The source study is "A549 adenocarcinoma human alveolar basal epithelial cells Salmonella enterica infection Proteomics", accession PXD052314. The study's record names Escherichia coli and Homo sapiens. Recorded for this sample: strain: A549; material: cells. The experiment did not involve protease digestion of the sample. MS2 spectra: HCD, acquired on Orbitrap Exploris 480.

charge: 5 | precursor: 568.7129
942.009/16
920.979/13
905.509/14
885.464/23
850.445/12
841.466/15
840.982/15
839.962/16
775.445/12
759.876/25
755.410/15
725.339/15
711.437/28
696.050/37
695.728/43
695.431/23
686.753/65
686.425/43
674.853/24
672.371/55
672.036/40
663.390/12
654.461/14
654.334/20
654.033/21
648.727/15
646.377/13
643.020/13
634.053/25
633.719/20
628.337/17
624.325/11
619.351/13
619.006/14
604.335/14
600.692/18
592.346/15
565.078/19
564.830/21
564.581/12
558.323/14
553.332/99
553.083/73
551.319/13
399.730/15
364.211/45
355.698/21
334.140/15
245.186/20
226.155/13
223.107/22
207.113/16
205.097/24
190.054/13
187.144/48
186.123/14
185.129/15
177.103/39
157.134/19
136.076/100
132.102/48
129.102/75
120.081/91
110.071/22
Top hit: KKTFSYAGFEMQPKKYHNPKIALL - 0.90
PTMs: none | Chemical formula: C134H207N33O33S | Precursor mass error: +0.9 ppm | Share of listed intensity explained: 33% | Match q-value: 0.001 | Residues the ladder does not order: T3-S5, G8-F9, M11-Q12, P13-N18, P19-A22
Assigned peaks: 132.10 = y1, 245.19 = y2, 654.46 = y6, 711.44 = y12^2+, 840.98 = y14^2+, 905.51 = y15^2+, 672.04 = y17^3+, 129.10 = b2^2+, 592.35 = b5, 755.41 = b6, 334.14 = internal GFE, 110.07 = immonium H, 120.08 = immonium F, 136.08 = immonium Y, 672.37 = y17^3+ M+1